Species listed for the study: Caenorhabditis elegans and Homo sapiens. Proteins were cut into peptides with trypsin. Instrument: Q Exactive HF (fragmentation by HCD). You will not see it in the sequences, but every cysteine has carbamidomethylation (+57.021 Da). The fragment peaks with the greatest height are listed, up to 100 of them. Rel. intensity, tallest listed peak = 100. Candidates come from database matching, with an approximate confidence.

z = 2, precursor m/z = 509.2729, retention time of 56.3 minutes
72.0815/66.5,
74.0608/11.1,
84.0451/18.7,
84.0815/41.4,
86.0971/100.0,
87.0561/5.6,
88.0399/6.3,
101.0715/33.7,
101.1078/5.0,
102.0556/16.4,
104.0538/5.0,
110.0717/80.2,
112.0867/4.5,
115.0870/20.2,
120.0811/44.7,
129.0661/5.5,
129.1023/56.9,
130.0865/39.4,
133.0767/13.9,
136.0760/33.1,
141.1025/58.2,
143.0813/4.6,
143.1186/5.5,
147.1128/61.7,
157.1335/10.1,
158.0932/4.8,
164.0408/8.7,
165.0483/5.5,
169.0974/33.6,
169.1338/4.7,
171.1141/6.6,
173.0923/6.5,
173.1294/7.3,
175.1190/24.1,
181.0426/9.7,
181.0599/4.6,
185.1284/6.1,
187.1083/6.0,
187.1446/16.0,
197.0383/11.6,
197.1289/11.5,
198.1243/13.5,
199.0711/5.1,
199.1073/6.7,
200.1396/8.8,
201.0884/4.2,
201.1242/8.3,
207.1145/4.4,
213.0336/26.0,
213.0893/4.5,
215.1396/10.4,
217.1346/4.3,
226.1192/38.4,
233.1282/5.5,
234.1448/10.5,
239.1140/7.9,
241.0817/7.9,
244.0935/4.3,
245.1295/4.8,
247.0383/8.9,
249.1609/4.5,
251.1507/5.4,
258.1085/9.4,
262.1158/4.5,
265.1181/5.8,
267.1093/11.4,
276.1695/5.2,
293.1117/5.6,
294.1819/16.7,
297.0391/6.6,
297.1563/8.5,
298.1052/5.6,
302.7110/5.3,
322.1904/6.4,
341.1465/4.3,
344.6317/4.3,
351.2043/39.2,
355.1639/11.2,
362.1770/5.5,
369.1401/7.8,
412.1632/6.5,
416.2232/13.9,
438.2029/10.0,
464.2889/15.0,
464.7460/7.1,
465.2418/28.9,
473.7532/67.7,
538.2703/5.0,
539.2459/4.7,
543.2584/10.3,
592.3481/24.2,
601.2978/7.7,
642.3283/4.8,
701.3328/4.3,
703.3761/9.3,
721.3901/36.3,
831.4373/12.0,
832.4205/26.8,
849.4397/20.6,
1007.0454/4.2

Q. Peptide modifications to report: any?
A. No modification to report.

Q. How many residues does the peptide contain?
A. It contains 10 residues.

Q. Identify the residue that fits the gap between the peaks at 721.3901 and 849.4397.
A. Between the peaks lies a gap of 128.0496, matching glutamine (Q), for which the residue mass is 128.0586.

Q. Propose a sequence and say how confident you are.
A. APQEGAIGFK [0.99]

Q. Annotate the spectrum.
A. [(84.05, "immonium E-H2O"), (84.08, "immonium K-NH3"), (86.10, "immonium L/I"), (101.07, "immonium Q"), (101.11, "immonium K"), (102.06, "immonium E"), (120.08, "immonium F"), (129.07, "internal GA"), (129.10, "y1-H2O"), (130.09, "y1-NH3"), (141.10, "a2"), (143.12, "internal IG-CO"), (147.11, "y1"), (157.13, "internal AI-CO"), (169.10, "b2"), (171.11, "internal IG"), (185.13, "internal AI"), (198.12, "internal PQ-CO"), (226.12, "internal PQ"), (258.11, "internal QE"), (276.17, "y2-H2O"), (294.18, "y2"), (297.16, "b3"), (351.20, "y3"), (355.16, "internal PQE"), (416.22, "y8-H2O^2+"), (464.29, "y4"), (464.75, "y9-H2O^2+"), (465.24, "y9-NH3^2+"), (473.75, "y9^2+"), (592.35, "y6"), (703.38, "y7-H2O"), (721.39, "y7"), (831.44, "y8-H2O"), (832.42, "y8-NH3"), (849.44, "y8")]

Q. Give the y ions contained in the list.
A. y1, y2, y3, y4, y6, y7, y8 and y9.

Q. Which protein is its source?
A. 26S proteasome non-ATPase regulatory subunit 3 (rpn-3, Q04908, Caenorhabditis elegans), residues 284 to 293.

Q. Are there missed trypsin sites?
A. None present.

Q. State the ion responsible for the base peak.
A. Assignment for m/z 86.0971: immonium L/I, i.e. the immonium ion of leucine or isoleucine.